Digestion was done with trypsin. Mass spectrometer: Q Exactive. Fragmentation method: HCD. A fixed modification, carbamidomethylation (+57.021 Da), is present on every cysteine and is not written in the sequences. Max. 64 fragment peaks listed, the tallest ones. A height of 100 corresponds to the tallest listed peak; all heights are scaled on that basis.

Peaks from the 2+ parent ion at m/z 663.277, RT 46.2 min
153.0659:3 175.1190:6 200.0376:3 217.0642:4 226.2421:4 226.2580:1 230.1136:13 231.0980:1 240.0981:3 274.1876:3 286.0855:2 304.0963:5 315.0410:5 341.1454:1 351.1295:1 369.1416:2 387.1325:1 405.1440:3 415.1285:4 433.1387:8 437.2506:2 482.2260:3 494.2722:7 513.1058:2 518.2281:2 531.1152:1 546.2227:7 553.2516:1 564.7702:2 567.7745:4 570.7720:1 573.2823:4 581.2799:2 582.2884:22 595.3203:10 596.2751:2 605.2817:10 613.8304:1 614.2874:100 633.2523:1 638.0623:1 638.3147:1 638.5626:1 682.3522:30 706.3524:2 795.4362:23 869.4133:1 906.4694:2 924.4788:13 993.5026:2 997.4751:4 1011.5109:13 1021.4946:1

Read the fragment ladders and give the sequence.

The neutral mass of the precursor (m/z 663.277, 2+) is 1324.539 Da.

y series (read from the C-terminus; start 19.018, water plus a proton):
y1 175.1190: +156.1012 = R
y2 274.1876: +99.0686 = V
y3 437.2506: +163.0630 = Y
y4 494.2722: +57.0216 = G
y5 595.3203: +101.0481 = T
y6 682.3522: +87.0319 = S
y7 795.4362: +113.0840 = L/I
y8 924.4788: +129.0426 = E
y9 1011.5109: +87.0321 = S
What is left from the last y ion to MH+: 314.04 = an unresolved gap

From the N-terminus, the b series, with one proton (1.007) as its origin:
b ion 315.0410: +314.0337 = an unresolved gap
b ion 531.1152: +216.0742 = a gap consistent with D + T, or E + S

Reading, N- to C-terminus: [gap 314.0337]SELSTGYVR (unresolved stretches are given as masses). Mass does not tell L from I, so L stands for either.

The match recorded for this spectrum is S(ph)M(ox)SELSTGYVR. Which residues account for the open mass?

314.0337: S(ph)M(ox), 314.034 by calculation
Calculated mass 1324.537 Da; observed 1324.539 Da.

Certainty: 99%
Explained peaks:
  175.1190 y1+
  217.0642 b2-H3PO4+
  274.1876 y2+
  304.0963 b3-H3PO4+
  315.0410 b2+
  433.1387 b4-H3PO4+
  437.2506 y3+
  494.2722 y4+
  513.1058 b4-H2O+
  531.1152 b4+
  546.2227 b5-H3PO4+
  570.7720 y10-H2O++
  595.3203 y5+
  614.2874 prec-H3PO4++
  633.2523 b6-H3PO4+
  682.3522 y6+
  795.4362 y7+
  906.4694 y8-H2O+
  924.4788 y8+
  993.5026 y9-H2O+
  1011.5109 y9+